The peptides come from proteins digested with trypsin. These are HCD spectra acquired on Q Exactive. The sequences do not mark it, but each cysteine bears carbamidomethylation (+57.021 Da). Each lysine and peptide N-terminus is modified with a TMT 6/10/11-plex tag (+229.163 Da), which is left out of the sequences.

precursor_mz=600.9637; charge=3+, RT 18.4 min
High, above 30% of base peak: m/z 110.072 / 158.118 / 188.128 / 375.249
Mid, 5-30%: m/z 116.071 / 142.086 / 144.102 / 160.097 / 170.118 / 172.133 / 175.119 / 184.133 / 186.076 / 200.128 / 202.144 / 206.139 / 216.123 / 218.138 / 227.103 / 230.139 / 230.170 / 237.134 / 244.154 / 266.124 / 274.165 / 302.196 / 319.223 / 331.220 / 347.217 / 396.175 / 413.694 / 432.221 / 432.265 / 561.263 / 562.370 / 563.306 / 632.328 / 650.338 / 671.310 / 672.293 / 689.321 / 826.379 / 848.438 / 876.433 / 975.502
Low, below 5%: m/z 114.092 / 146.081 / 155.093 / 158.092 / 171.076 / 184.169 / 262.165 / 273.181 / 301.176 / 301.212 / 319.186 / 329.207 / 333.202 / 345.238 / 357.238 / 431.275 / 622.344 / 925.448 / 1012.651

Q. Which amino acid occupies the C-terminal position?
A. Arginine [R].

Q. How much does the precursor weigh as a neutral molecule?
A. 1799.869 Da; that is (m/z − 1.00728) times 3.

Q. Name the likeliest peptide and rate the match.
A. TTMSPEVHQEQER [confident, 99%]

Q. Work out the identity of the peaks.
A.
* 110.072 = Imm-H
* 158.092 = y1-NH3+
* 175.119 = y1+
* 230.170 = intact tag
* 331.220 = b1+
* 413.694 = y6++
* 432.221 = y3+
* 432.265 = b2+
* 561.263 = y4+
* 563.306 = b3+
* 622.344 = a4+
* 632.328 = b4-H2O+
* 650.338 = b4+
* 671.310 = y5-H2O+
* 672.293 = y5-NH3+
* 689.321 = y5+
* 826.379 = y6+
* 848.438 = a6+
* 876.433 = b6+
* 925.448 = y7+
* 975.502 = b7+

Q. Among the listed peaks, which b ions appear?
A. b1, b2, b3, b4, b6 and b7.

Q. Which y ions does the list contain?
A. y1, y3, y4, y5, y6 and y7.

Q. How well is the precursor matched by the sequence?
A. +1.0 ppm, based on a calculated m/z of 600.9631.

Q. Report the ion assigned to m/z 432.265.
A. Ion: b2+. m/z: 432.265. Corresponds to the first 2 residues (TT), charge 1+.